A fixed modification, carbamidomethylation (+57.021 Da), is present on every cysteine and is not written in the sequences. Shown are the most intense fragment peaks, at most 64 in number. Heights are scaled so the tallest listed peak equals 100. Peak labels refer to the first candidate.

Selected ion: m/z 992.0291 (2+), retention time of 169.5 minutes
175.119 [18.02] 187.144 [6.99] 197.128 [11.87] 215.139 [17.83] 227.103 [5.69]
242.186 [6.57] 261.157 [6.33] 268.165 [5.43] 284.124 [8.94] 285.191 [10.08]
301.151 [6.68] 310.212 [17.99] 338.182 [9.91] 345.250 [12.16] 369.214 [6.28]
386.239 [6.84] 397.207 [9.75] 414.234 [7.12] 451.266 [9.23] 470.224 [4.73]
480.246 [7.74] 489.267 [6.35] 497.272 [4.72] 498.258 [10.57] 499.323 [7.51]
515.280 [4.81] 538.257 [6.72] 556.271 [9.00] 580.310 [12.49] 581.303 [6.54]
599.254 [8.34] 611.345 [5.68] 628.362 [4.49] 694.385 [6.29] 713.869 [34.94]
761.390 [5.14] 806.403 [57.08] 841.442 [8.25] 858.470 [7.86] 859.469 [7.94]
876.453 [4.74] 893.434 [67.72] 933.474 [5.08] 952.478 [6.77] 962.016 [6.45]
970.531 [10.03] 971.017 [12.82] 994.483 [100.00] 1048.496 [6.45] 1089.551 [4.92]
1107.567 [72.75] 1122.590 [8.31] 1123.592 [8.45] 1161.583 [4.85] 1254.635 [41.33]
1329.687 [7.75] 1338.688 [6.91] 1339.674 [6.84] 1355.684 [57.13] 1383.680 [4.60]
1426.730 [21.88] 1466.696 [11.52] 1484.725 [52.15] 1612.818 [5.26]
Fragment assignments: 175.119 [y1] | 187.144 [a2] | 197.128 [b2-H2O] | 215.139 [b2] | 227.103 [internal-PE] | 285.191 [internal-LK(+43.01)] | 301.151 [internal-K(+43.01)E] | 310.212 [b3-H2O] | 338.182 [y2] | 386.239 [internal-TLK(+43.01)] | 414.234 [internal-LK(+43.01)E] | 451.266 [y3] | 499.323 [b4] | 515.280 [internal-TLK(+43.01)E] | 580.310 [y4] | 611.345 [b5-NH3] | 628.362 [b5] | 806.403 [y6] | 858.470 [b7-H2O] | 859.469 [b7-H2O M+1] | 876.453 [y14-NH3 2+] | 893.434 [y7] | 994.483 [y8] | 1089.551 [y9-H2O] | 1107.567 [y9] | 1254.635 [y10] | 1355.684 [y11] | 1484.725 [y12]
Best candidate: ITLK(+43.01)ETFLTSPEELYR (prob. 75%); or (+43.01)-ITLKETFLTSPEELYR (prob. 25%)
Same sequence; the site is what is uncertain.
Protein match: Activator of 90 kDa heat shock protein ATPase homolog 1 (AHSA1, O95433)

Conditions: Species: Homo sapiens. Sample conditions: strain: LoVo. The peptides result from digestion with trypsin. Note that fragmentation was by HCD.